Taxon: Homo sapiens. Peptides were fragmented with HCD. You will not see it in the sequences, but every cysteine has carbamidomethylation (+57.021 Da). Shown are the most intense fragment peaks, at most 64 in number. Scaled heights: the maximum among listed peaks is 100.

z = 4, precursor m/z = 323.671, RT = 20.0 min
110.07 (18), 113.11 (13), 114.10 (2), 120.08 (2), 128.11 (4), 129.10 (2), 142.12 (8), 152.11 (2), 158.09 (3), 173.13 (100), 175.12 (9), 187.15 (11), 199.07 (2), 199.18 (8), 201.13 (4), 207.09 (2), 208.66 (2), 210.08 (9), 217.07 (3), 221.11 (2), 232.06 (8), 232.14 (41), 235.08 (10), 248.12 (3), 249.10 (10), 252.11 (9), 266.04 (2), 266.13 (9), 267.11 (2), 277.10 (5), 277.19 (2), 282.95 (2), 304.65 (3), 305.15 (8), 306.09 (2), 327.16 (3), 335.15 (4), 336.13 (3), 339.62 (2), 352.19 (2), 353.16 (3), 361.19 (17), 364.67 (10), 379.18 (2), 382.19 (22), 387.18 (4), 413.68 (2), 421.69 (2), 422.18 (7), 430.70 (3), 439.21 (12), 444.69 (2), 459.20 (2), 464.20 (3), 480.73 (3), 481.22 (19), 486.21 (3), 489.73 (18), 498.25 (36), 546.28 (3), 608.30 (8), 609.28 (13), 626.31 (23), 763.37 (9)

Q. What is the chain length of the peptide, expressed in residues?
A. 11 amino acid residues.

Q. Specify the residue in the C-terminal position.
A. The residue is arginine (R).

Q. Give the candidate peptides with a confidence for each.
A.
- SLLTNHQHEGR (confident, 99%)

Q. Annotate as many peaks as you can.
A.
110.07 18 imm H
113.11 13 unknown
114.10 2 unknown
120.08 2 unknown
128.11 4 unknown
129.10 2 unknown
142.12 8 unknown
152.11 2 unknown
158.09 3 y1-NH3
173.13 100 a2
175.12 9 y1
187.15 11 unknown
199.07 2 unknown
199.18 8 unknown
201.13 4 b2
207.09 2 unknown
208.66 2 unknown
210.08 9 unknown
217.07 3 unknown
221.11 2 unknown
232.06 8 unknown
232.14 41 y2
235.08 10 unknown
248.12 3 unknown
249.10 10 internal-HE-H2O
252.11 9 internal-NH
266.04 2 unknown
266.13 9 internal-HQ
267.11 2 internal-HE
277.10 5 unknown
277.19 2 unknown
282.95 2 unknown
304.65 3 y5-H2O++
305.15 8 y5-NH3++
306.09 2 unknown
327.16 3 unknown
335.15 4 internal-TNH-H2O
336.13 3 unknown
339.62 2 unknown
352.19 2 unknown
353.16 3 internal-TNH
361.19 17 y3
364.67 10 unknown
379.18 2 unknown
382.19 22 y6++
387.18 4 unknown
413.68 2 unknown
421.69 2 unknown
422.18 7 unknown
430.70 3 y7-NH3++
439.21 12 y7++
444.69 2 unknown
459.20 2 unknown
464.20 3 unknown
480.73 3 y8-H2O++
481.22 19 y4-NH3
486.21 3 unknown
489.73 18 y8++
498.25 36 y4
546.28 3 y9++
608.30 8 y5-H2O
609.28 13 y5-NH3
626.31 23 y5
763.37 9 y6

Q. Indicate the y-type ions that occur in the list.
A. y1, y2, y3, y4, y5, y6, y7, y8 and y9.

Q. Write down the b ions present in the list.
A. b2.